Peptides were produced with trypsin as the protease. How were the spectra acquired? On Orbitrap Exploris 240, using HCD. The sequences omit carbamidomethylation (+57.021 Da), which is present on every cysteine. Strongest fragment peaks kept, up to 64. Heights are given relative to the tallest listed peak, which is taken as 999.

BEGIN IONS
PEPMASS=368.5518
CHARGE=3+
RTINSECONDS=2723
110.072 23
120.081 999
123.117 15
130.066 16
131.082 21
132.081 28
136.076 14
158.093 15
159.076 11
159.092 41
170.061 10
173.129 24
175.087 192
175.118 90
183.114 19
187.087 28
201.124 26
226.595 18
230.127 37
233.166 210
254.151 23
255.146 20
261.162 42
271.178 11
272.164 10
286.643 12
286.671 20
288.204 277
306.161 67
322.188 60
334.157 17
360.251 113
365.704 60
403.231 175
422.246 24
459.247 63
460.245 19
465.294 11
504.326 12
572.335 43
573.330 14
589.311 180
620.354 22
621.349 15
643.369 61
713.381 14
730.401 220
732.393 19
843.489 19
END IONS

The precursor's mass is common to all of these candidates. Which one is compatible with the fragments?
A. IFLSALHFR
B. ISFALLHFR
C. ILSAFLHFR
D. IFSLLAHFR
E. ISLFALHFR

The answer is A, IFLSALHFR. Counting the matched b and y ions gives 12 for A, 7 for B, 6 for C, 8 for D and 8 for E.

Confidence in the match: 99%
Assignments: y(1) at 175.118; y(2) at 322.188; y(3) at 459.247; y(3)²⁺ at 230.127; y(4) at 572.335; y(4)²⁺ at 286.671; y(5) at 643.369; y(6) at 730.401; y(6)²⁺ at 365.704; y(7) at 843.489; y(7)²⁺ at 422.246; b(2) at 261.162; y(1)-NH3 at 158.093; y(6)-NH3 at 713.381; a(2) at 233.166; int(SA-CO) at 131.082; int(SA) at 159.076; int(LS-CO) at 173.129; int(LS-H2O) at 183.114; int(LS) at 201.124; immonium H at 110.072; immonium F at 120.081